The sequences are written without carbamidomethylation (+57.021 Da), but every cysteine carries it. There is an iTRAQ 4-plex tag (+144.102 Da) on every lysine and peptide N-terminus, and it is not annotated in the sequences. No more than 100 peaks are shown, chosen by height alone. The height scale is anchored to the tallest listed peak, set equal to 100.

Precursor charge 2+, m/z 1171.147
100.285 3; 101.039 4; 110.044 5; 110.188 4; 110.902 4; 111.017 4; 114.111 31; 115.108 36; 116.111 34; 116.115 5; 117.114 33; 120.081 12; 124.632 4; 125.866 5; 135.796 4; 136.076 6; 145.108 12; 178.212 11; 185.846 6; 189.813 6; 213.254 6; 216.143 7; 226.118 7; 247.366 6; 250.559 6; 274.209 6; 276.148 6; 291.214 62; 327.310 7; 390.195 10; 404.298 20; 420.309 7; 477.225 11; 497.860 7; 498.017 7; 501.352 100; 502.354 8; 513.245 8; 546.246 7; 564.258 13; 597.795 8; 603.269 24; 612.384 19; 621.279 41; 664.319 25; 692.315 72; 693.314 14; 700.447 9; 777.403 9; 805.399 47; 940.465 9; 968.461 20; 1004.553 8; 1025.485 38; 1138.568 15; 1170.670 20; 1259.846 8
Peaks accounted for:
114.111 tag reporter
115.108 tag reporter
116.111 tag reporter
116.115 tag reporter
117.114 tag reporter
120.081 Imm-F
136.076 Imm-Y
145.108 cleaved tag
226.118 int QP
276.148 b1
291.214 y1
390.195 b3
404.298 y2
477.225 b4
501.352 y3
502.354 y3 isotope
546.246 b5-H2O
564.258 b5
603.269 b6-H2O
612.384 y4-NH3
621.279 b6
664.319 a7
692.315 b7
693.314 b7 isotope
700.447 y5
777.403 a8
805.399 b8
940.465 a9
968.461 b9
1025.485 b10
1138.568 b11
Possible identities:
  MGGSSGALYGLFLTAAAQPLK 0.99
Chemical formula: C101[13C]6H173N25[15N]2O29S
Share of listed intensity explained: 82%
Backbone bonds with an ion: 14 of 20
Source protein: Triokinase/FMN cyclase (Tkfc, Q8VC30)
Neutral mass: 2340.279 Da

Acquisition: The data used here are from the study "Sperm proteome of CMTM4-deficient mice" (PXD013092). The analysed material came from Mus musculus. Experimental condition: material: sperm; itraq mix: Cmtm4 knockout and wild type. Enzymatic digestion was performed using trypsin. Recorded on Q Exactive.